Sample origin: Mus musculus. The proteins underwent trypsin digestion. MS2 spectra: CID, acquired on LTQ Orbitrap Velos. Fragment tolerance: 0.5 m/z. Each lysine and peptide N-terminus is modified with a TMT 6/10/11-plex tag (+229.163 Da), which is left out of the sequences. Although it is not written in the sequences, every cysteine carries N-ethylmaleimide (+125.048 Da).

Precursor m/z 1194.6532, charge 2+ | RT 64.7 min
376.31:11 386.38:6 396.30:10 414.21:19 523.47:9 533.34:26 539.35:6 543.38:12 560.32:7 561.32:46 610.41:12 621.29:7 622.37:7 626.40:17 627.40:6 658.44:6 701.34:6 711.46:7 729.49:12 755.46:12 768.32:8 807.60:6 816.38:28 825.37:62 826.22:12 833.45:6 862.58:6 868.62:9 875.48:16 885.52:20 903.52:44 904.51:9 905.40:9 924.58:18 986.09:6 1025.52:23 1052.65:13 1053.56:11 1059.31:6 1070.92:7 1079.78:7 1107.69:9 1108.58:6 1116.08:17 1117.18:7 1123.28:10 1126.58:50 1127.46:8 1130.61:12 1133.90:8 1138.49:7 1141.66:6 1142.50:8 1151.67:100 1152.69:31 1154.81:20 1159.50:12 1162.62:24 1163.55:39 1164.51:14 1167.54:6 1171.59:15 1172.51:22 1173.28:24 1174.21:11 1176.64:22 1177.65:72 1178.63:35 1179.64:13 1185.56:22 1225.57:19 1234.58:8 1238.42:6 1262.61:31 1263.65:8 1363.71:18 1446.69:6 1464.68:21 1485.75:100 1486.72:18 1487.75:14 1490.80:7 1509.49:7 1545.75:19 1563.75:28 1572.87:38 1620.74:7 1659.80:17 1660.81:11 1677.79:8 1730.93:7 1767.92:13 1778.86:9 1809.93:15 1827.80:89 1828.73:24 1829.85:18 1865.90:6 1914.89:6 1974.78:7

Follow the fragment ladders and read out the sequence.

The neutral mass of the precursor (m/z 1194.6532, 2+) is 2387.292 Da.

Stepping through the y ions from the C-terminus, beginning from water plus a proton (19.018):
y1 376.31: +357.29 = K(+229.16)
y3 610.41: +234.10 = tentatively A + Y, or F + S, or H + P, or M(+15.99) + S, order unknown
y5 768.32: +157.91 = tentatively A + S, or G + T, order unknown
y6 825.37: +57.05 = G
y7 924.58: +99.21 = V
y8 1025.52: +100.94 = T
y9 1126.58: +101.06 = T
y10 1225.57: +98.99 = V
y12 1485.75: +260.18 = tentatively E + M, or F + L/I, or L/I + M(+15.99), or P + Y, order unknown
y13 1572.87: +87.12 = S
y15 1730.93: +158.06 = tentatively A + S, or G + T, order unknown
y16 1827.80: +96.87 = P
Beyond the last y ion, up to the whole peptide (MH+): 560.50 = a stretch that the mass alone does not identify

b series read N-terminus first; origin at a proton (1.007):
b2 414.21: +413.20 = tentatively A + L/I, or P + S, after taking off the terminal +229.16, order unknown
b3 561.32: +147.11 = F
b4 658.44: +97.12 = P
b5 729.49: +71.05 = A
b6 816.38: +86.89 = S
b7 903.52: +87.14 = S
b9 1163.55: +260.03 = tentatively E + M, or F + L/I, or L/I + M(+15.99), or P + Y, order unknown
b10 1262.61: +99.06 = V
b11 1363.71: +101.10 = T
b12 1464.68: +100.97 = T
b13 1563.75: +99.07 = V
b14 1620.74: +56.99 = G
b15 1677.79: +57.05 = G
b16 1778.86: +101.07 = T
b17 1865.90: +87.04 = S
(MH+ - H2O) less the final b ion: 504.39 = tentatively F + K(+229.16), or K(+229.16) + M(+15.99), order unknown

Across the two ladders, b 1865.90 to the complement of y 376.31: 147.10 = F

Putting the steps together: [gap 413.20]FPASS[gap 260.03]VTTVGGTSFK. This is not a full sequence.

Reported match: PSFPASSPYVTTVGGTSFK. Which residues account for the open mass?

- [TMT6plex]-PS: calculated 413.248, observed 413.20
- PY: calculated 260.116, observed 260.03
Peptide mass: 2387.278 Da (calculated).

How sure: 0.99
Peak identities: [(376.31, "y1"), (610.41, "y3"), (768.32, "y5"), (825.37, "y6"), (924.58, "y7"), (1025.52, "y8"), (1126.58, "y9"), (1225.57, "y10"), (1485.75, "y12"), (1572.87, "y13"), (1730.93, "y15"), (1827.80, "y16"), (414.21, "b2"), (561.32, "b3"), (658.44, "b4"), (729.49, "b5"), (816.38, "b6"), (903.52, "b7"), (1163.55, "b9"), (1262.61, "b10"), (1363.71, "b11"), (1464.68, "b12"), (1563.75, "b13"), (1620.74, "b14"), (1677.79, "b15"), (1778.86, "b16"), (1865.90, "b17"), (1809.93, "y16-H2O"), (396.30, "b2-H2O"), (543.38, "b3-H2O"), (885.52, "b7-H2O"), (1446.69, "b12-H2O"), (1545.75, "b13-H2O"), (533.34, "a3"), (701.34, "a5"), (875.48, "a7"), (1234.58, "a10"), (1659.80, "y14 or b15-H2O"), (1185.56, "prec-H2O++"), (826.22, "y6 13C"), (904.51, "b7 13C"), (1127.46, "y9 13C"), (1164.51, "b9 13C"), (1263.65, "b10 13C"), (1486.72, "y12 13C"), (1828.73, "y16 13C")]